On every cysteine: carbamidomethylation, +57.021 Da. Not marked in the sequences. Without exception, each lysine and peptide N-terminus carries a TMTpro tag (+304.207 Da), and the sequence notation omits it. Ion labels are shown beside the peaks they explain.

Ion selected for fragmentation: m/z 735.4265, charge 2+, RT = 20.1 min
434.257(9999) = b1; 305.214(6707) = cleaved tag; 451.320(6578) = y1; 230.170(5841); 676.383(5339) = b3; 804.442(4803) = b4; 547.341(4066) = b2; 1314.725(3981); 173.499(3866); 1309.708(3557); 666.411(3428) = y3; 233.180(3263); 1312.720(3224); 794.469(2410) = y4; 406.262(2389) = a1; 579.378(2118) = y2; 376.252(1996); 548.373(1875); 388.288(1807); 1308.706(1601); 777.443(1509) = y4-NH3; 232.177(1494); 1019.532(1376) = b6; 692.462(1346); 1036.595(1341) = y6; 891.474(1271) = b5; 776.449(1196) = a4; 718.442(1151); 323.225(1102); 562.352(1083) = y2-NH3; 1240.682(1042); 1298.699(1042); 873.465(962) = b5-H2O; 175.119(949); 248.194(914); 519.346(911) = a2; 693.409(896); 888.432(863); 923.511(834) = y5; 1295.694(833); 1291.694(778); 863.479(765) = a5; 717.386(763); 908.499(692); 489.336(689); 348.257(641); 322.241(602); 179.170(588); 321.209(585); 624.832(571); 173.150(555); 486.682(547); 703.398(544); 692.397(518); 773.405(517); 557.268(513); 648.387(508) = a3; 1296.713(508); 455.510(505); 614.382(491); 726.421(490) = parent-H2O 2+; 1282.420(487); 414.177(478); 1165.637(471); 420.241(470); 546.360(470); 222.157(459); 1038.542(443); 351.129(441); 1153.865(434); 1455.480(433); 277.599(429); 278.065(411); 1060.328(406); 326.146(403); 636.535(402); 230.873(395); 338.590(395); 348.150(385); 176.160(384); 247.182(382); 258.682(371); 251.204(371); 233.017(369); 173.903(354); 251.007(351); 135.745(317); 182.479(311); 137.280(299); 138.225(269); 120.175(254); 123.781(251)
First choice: ELEQSQK, probability 0.99
Chemical formula: C51[13C]14H110N12[15N]4O21
Calculated mass: 1468.8383 Da
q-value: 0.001
Taxon: Rattus norvegicus

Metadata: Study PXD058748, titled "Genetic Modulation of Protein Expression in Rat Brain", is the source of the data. Taxon: Rattus norvegicus. Conditions of this sample: material: whole brain. Enzyme used for proteolysis: trypsin. These are HCD spectra acquired on Orbitrap Fusion.